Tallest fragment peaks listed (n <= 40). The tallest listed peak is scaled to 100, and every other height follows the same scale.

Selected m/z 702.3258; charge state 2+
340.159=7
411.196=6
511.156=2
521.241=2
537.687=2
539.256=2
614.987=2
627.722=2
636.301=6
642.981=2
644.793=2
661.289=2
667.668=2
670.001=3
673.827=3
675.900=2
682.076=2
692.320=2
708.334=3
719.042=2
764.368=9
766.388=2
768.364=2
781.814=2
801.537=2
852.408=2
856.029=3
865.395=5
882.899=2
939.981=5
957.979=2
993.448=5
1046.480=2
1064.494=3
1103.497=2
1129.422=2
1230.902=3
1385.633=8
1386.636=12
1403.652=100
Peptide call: PGGQAQTGASTESGR (confidence 90%)
Modifications: none | Precursor error: -4.7 ppm | Explained intensity: 66% | Bonds covered: 5 of 14 | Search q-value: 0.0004 | From protein: Cornulin (CRNN, Q9UBG3) | Location: 400-414 | Observed mass: 1402.637 Da | Residues whose order the peaks leave open: P1-Q4, G8-A9, S10-R15
Peak annotations:
- b4, 340.159
- b5, 411.196
- b6-H2O, 521.241
- b6, 539.256
- y6, 636.301
- y14-H2O^2+, 644.793
- y8, 764.368
- b9, 768.364
- y9, 865.395
- y10, 993.448
- y11-H2O, 1046.480
- y11, 1064.494
- precursor, 1403.652

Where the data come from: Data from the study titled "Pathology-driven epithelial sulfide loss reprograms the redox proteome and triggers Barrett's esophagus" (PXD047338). Sample organism: Homo sapiens. Recorded for this sample: material: esophageal biopsy. Peptides were produced with trypsin as the protease. The peptides were measured on timsTOF Pro 2.